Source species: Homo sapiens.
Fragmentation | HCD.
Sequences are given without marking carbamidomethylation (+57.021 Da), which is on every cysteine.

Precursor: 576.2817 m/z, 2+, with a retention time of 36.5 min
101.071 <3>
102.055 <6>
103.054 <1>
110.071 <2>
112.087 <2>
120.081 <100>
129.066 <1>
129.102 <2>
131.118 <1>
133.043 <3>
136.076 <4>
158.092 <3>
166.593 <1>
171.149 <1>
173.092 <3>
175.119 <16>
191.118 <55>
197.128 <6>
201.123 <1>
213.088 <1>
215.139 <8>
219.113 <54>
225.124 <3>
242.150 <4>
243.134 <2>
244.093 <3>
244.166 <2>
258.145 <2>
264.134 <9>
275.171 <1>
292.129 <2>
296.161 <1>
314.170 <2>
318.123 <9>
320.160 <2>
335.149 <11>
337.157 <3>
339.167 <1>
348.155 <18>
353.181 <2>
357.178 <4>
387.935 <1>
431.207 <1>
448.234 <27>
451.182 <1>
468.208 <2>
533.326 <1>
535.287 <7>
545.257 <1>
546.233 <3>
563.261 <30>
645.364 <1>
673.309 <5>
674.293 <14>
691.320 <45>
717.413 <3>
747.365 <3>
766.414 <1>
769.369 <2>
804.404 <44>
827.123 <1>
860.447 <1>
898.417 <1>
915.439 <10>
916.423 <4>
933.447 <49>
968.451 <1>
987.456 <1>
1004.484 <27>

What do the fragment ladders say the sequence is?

The precursor's neutral mass is 1150.549 Da, given m/z 576.2817 and charge 2+.

Take water plus a proton (19.018) as the start and read the y series from the C-terminus:
y1 175.119: +156.101 = R
y2 335.149: +160.030 = C(+57.02)
y3 448.234: +113.085 = L/I
y4 563.261: +115.027 = D
y5 691.320: +128.059 = Q
y6 804.404: +113.084 = L/I
y7 933.447: +129.043 = E
y8 1004.484: +71.037 = A
What remains between the final y ion and the whole peptide (MH+)? 147.07 = F

b ions read from the N-terminal end; the starting point is a proton (1.007):
b2 219.113: +218.106 = a gap that fits A + F (order open)
b3 348.155: +129.042 = E

Matched to FAELQDLCR, 1150.544 Da calc. The steps do not tell L from I, so the letters chosen there are not shown by the ladders.

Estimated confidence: very strong, 99%
Fragment annotation:
  101.071 imm Q
  102.055 imm E
  112.087 imm R-NH3
  120.081 imm F
  133.043 imm C(cam)
  158.092 y1-NH3
  175.119 y1
  191.118 a2
  215.139 internal EL-CO
  219.113 b2
  225.124 internal EL-H2O
  242.150 internal LQ
  243.134 internal EL
  244.093 internal QD
  296.161 internal AEL-H2O
  314.170 internal AEL
  318.123 y2-NH3
  320.160 a3
  335.149 y2
  337.157 y5-H2O^2+
  348.155 b3
  357.178 internal LQD
  431.207 y3-NH3
  448.234 y3
  546.233 y4-NH3
  563.261 y4
  673.309 y5-H2O
  674.293 y5-NH3
  691.320 y5
  804.404 y6
  915.439 y7-H2O
  916.423 y7-NH3
  933.447 y7
  987.456 y8-NH3
  1004.484 y8